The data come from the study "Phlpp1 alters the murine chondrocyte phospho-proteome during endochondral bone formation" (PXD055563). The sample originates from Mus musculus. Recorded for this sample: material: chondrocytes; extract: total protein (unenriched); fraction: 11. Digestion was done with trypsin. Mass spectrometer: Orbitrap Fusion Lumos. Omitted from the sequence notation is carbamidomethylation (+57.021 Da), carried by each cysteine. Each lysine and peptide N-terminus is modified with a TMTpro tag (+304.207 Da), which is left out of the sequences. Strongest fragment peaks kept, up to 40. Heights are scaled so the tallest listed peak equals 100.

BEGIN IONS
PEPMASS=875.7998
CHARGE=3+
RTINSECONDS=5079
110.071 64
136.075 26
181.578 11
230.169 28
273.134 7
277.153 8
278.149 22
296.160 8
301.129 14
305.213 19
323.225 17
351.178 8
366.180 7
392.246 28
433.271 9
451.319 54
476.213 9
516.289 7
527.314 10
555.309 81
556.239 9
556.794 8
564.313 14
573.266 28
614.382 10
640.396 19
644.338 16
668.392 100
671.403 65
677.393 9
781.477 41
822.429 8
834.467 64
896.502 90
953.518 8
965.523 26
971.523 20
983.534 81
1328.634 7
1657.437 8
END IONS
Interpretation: SYLIDSPPTYNVHYGYK
Confidence: 0.99
Mass error: +0.1 ppm | Protein: Prostaglandin G/H synthase 2 (Ptgs2, Q05769) | Taxon: Mus musculus | Precursor neutral mass: 2624.378 Da | Stretches of unproven order: P7-V12
Peak annotations: [(451.319, "y1"), (614.382, "y2"), (671.403, "y3"), (834.467, "y4"), (971.523, "y5"), (392.246, "b1"), (555.309, "b2"), (668.392, "b3"), (781.477, "b4"), (896.502, "b5"), (983.534, "b6"), (965.523, "b6-H2O"), (527.314, "a2"), (640.396, "a3"), (273.134, "internal HY-CO"), (277.153, "internal YL"), (278.149, "internal PPT-H2O"), (296.160, "internal PPT"), (301.129, "internal HY"), (351.178, "internal NVH"), (476.213, "internal PTYN"), (573.266, "internal PPTYN"), (110.071, "imm H"), (136.075, "imm Y"), (305.213, "whole tag")]